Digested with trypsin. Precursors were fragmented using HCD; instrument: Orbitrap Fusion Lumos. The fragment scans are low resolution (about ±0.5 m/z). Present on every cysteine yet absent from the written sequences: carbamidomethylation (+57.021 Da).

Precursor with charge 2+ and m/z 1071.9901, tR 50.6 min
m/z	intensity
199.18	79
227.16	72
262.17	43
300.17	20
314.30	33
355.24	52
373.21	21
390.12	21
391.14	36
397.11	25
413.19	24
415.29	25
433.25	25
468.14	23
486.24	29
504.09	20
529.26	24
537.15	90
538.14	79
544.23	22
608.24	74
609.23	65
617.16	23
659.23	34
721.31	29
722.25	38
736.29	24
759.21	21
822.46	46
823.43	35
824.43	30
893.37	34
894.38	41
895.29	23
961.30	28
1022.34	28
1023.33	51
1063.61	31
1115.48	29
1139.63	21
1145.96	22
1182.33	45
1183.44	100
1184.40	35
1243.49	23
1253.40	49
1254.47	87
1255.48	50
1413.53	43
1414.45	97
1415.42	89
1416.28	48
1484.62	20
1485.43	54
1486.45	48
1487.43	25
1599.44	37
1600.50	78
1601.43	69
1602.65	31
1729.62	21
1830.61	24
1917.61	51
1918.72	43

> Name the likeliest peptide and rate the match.
LISTEDACACEATLAFQDK
Match probability: 0.99

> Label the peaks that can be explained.
262.17 (y2 +DK), 390.12 (y3 +Q), 537.15 (y4 +F), 608.24 (y5 +A), 721.31 (y6 +L), 822.46 (y7 +T), 893.37 (y8 +A), 1022.34 (y9 +E), 1182.33 (y10 +C), 1253.40 (y11 +A), 1413.53 (y12 +C), 1484.62 (y13 +A), 1599.44 (y14 +D), 227.16 (b2 +LI), 314.30 (b3 +S), 415.29 (b4 +T), 544.23 (b5 +E), 659.23 (b6 +D), 961.30 (b9 +ACA), 373.21 (y3-NH3), 397.11 (b4-H2O), 199.18 (a2)